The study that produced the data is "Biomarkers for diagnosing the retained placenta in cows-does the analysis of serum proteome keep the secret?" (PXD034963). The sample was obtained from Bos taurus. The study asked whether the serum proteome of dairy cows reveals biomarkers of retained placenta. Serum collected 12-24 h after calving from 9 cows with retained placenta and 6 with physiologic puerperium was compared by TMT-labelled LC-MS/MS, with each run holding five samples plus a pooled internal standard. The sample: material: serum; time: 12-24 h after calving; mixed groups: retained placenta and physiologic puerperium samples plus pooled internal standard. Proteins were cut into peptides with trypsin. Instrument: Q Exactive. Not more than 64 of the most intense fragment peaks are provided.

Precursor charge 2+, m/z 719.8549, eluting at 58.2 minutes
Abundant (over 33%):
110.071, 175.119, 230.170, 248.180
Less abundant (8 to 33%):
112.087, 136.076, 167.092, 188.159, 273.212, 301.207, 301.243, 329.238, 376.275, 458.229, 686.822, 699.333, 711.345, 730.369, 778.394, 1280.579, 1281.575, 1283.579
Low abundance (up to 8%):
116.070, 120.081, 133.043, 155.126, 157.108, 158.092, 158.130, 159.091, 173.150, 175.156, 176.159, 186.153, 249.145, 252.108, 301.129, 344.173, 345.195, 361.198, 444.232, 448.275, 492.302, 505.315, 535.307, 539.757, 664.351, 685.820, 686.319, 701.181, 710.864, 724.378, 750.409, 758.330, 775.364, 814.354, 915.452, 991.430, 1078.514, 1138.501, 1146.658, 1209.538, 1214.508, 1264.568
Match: (+229.16)-AFSENHYWR
Conf.: 99%
Chemical formula: C64[13C]4H92N17[15N]O17; Error: -2.8 ppm; Explained intensity: 58%; Protein: Hemopexin (HPX, Q3SZV7); Protein positions: 269-277; Protein's organism: Bos taurus; Termini: one end was not made by the enzyme
Peak annotations:
  110.071 immonium H
  112.087 immonium R-NH3
  120.081 immonium F
  136.076 immonium Y
  157.108 y1-H2O
  158.092 y1-NH3
  159.091 immonium W
  175.119 y1
  230.170 whole tag
  252.108 int(NH)
  273.212 a1
  301.129 int(HY)
  301.207 b1
  344.173 y2-NH3
  361.198 y2
  448.275 b2
  458.229 b6(2+)
  535.307 b3
  539.757 b7(2+)
  664.351 b4
  711.345 p-NH3(2+)
  758.330 y5-NH3
  775.364 y5
  778.394 b5
  915.452 b6
  991.430 y7
  1078.514 b7
  1138.501 y8